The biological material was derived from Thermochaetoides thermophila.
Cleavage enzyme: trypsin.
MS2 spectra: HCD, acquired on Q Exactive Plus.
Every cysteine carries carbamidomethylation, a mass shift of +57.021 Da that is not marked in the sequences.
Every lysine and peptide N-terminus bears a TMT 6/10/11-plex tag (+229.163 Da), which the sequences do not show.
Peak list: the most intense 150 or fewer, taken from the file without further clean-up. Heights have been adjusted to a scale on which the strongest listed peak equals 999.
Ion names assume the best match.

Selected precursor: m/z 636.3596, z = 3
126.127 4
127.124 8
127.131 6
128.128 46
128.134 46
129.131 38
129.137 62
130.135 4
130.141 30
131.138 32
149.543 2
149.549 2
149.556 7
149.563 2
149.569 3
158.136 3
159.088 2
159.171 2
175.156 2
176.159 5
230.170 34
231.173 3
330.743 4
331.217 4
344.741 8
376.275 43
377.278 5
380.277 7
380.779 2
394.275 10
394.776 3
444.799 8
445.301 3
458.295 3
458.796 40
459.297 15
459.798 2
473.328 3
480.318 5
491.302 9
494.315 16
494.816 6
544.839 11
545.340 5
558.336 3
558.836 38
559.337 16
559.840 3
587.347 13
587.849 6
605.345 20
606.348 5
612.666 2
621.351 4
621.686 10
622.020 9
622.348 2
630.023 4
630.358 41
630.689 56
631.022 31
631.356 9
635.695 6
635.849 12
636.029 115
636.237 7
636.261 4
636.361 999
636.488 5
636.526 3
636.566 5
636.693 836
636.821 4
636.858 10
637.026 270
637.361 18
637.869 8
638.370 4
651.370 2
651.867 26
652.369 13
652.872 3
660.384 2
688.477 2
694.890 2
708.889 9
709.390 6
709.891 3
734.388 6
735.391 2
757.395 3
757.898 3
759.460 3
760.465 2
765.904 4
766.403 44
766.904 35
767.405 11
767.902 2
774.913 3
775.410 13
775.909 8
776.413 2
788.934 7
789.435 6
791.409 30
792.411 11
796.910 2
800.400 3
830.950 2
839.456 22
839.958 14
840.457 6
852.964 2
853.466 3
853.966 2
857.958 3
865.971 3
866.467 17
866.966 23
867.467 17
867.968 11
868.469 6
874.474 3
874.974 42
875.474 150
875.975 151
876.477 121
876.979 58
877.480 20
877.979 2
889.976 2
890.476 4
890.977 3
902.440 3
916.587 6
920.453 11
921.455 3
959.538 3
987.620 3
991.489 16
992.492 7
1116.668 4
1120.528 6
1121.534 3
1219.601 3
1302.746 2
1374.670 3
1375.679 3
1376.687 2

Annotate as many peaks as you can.
126.127 [tag reporter], 127.124 [tag reporter], 127.131 [tag reporter], 128.128 [tag reporter], 128.134 [tag reporter], 129.131 [tag reporter], 129.137 [tag reporter], 130.135 [tag reporter], 130.141 [tag reporter], 131.138 [tag reporter], 230.170 [whole tag], 231.173 [whole tag isotope], 331.217 [b1], 344.741 [b2²⁺], 376.275 [y1], 377.278 [y1 isotope], 394.275 [b3²⁺], 394.776 [b3²⁺ isotope], 458.796 [b4²⁺], 459.297 [b4²⁺ isotope], 459.798 [b4²⁺ 2nd isotope], 491.302 [y2], 494.315 [b5²⁺], 494.816 [b5²⁺ isotope], 558.836 [b6²⁺], 559.337 [b6²⁺ isotope], 559.840 [b6²⁺ 2nd isotope], 587.347 [b7²⁺], 587.849 [b7²⁺ isotope], 605.345 [y3], 606.348 [y3 isotope], 630.358 [p-H2O³⁺], 630.689 [p-NH3³⁺], 631.022 [p-NH3³⁺ isotope], 631.356 [p-NH3³⁺ 2nd isotope], 636.361 [p³⁺], 651.867 [b8²⁺], 652.369 [b8²⁺ isotope], 652.872 [b8²⁺ 2nd isotope], 688.477 [b2], 708.889 [b9²⁺], 709.390 [b9²⁺ isotope], 709.891 [b9²⁺ 2nd isotope], 734.388 [y4], 735.391 [y4 isotope], 757.395 [b10-H2O²⁺], 757.898 [b10-H2O²⁺ isotope], 766.403 [b10²⁺], 766.904 [b10²⁺ isotope], 767.405 [b10²⁺ 2nd isotope], 767.902 [b10²⁺ 3rd isotope], 788.934 [y10²⁺], 789.435 [y10²⁺ isotope], 791.409 [y5], 792.411 [y5 isotope], 902.440 [y6-H2O], 916.587 [b4], 920.453 [y6], 921.455 [y6 isotope], 987.620 [b5], 991.489 [y7], 992.492 [y7 isotope], 1116.668 [b6], 1120.528 [y8], 1121.534 [y8 isotope], 1219.601 [y9]

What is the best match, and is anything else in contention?
* TKVEAEGENDK - high

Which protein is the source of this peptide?
Heat shock protein hsp90-like protein (CTHT_0068330, G0SH15, Chaetomium thermophilum), residues 628 to 638.

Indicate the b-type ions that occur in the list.
b1, b2, b3, b4, b5, b6, b7, b8, b9 and b10.

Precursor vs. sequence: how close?
We calculate m/z 636.3611, so the error is -2.4 ppm.